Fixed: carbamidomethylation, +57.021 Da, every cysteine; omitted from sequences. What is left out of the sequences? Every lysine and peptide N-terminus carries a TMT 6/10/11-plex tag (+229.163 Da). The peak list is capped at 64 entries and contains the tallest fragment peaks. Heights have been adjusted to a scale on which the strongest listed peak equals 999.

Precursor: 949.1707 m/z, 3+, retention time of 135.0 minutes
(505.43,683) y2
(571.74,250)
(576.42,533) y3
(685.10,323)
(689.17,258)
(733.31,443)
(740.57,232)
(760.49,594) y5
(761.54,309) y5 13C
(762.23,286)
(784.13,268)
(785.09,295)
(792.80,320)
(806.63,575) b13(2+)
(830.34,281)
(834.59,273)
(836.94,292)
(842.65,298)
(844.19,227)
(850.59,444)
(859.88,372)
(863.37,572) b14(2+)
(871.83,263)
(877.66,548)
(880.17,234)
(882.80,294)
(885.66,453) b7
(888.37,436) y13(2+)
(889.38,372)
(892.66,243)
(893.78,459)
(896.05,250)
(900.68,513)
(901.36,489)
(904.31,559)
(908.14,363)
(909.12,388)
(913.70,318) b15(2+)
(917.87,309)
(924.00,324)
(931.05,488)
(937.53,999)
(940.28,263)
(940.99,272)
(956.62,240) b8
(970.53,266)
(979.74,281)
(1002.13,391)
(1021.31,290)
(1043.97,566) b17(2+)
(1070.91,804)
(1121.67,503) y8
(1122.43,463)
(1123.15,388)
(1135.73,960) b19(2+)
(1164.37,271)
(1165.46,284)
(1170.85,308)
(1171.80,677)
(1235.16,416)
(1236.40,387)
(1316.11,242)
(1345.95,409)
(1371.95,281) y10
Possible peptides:
#1 VVAEGVTANPFCHLTMEALAEK - confident
Modifications: only the fixed ones
Elemental formula: C120[13C]8H207N29[15N]2O37S2
Calculated monoisotopic mass: 2844.4920 Da
Matched intensity: 28%
Cleavages seen: 10 of 21
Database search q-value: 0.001
Source protein: Alpha-actinin A (PAPYR_10900, A0ABQ8U4V7)
Neutral mass: 2844.490 Da

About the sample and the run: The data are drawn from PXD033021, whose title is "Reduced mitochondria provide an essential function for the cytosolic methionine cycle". Biological source: Paratrimastix pyriformis. Sample conditions: material: cells; tmt channels: differential centrifugation subcellular fractions (LOPIT). The sample was digested using trypsin. Precursors were fragmented using CID; instrument: Orbitrap Fusion. Expect fragment mass errors of up to 0.5 m/z.